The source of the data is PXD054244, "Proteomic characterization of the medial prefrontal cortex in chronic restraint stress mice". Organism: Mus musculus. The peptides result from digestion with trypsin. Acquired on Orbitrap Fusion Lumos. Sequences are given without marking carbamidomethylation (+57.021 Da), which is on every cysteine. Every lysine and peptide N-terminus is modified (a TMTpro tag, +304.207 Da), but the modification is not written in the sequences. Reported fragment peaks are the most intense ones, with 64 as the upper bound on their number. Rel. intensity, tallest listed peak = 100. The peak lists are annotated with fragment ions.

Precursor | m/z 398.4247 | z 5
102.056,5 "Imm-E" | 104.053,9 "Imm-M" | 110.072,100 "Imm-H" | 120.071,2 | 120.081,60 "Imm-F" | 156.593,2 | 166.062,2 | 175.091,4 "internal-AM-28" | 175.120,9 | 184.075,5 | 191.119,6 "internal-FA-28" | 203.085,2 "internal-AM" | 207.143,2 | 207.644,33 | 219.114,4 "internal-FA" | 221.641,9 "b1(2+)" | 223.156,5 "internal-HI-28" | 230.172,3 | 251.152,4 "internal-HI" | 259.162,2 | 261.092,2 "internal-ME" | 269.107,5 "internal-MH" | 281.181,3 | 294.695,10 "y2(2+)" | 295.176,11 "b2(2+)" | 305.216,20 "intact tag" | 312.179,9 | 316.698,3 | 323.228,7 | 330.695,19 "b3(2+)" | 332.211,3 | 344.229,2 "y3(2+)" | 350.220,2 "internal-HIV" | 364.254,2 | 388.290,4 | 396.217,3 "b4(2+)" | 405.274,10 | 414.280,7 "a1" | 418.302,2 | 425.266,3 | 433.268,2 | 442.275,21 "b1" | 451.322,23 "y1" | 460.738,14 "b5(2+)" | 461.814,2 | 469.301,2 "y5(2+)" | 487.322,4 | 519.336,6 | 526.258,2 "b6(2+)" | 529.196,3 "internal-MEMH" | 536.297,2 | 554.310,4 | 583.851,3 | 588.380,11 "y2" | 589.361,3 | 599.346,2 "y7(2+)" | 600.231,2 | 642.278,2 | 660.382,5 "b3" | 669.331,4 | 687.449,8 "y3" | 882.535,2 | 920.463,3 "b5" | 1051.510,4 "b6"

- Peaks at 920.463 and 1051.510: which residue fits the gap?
  The match is methionine (M): gap 131.047, residue mass 131.040.

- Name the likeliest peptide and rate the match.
  HFAMEMHIVHK
Confidence: secure, 99%

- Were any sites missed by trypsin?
  No missed sites.